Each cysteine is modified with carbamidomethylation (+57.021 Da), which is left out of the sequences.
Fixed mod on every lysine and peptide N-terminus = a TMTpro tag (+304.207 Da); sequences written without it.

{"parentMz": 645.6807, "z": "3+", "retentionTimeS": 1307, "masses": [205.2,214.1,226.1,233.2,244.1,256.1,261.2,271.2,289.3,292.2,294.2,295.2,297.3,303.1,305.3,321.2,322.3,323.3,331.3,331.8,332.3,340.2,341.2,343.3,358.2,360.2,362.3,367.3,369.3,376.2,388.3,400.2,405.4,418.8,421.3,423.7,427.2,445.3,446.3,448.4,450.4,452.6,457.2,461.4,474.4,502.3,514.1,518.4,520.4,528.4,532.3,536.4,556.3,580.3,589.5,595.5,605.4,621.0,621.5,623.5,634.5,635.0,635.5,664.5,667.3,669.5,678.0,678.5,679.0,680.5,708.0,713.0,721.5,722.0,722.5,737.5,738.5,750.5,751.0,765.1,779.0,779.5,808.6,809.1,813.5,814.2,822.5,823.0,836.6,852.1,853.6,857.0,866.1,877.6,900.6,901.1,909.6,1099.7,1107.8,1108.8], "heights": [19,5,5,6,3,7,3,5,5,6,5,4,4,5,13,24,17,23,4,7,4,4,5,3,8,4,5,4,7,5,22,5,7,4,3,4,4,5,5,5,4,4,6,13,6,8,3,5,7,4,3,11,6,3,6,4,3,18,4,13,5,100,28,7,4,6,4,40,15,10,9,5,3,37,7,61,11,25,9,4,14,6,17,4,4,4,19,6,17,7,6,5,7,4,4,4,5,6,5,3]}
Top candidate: GSSSGGVKSSGGSSSV
Est. probability: 0.99
Other candidates: nothing close
PTMs: only the fixed ones
Elemental formula: C66[13C]14H137N19[15N]4O31
Calculated monoisotopic mass: 1934.0202 Da
Mass error: +0.0 ppm
Explained intensity: 45%
Bond coverage: 13 of 15
From protein: Keratin, type II cytoskeletal 1 (KRT1, P04264)
Residues: 617-632
Observed mass: 1934.020 Da
Peptide ends: one end was not made by the enzyme
Annotation:
205.2  y(2)
292.2  y(3)
362.3  b(1)
518.4  b(3)-H2O
536.4  b(3)
580.3  y(7)
605.4  b(4)-H2O
623.5  b(4)
635.0  b(8)++
667.3  y(8)
678.5  b(9)++
680.5  b(5)
722.0  b(10)++
737.5  b(6)
738.5  b(6) isotope
750.5  b(11)++
808.6  a(7)
822.5  b(13)++
836.6  b(7)
866.1  b(14)++
909.6  b(15)++
1099.7  y(9)

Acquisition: The sample was obtained from Homo sapiens. Enzyme used for proteolysis: trypsin. The fragmentation method was HCD, and the measurements were made on Orbitrap Eclipse. Fragment m/z values are accurate only to about 0.5.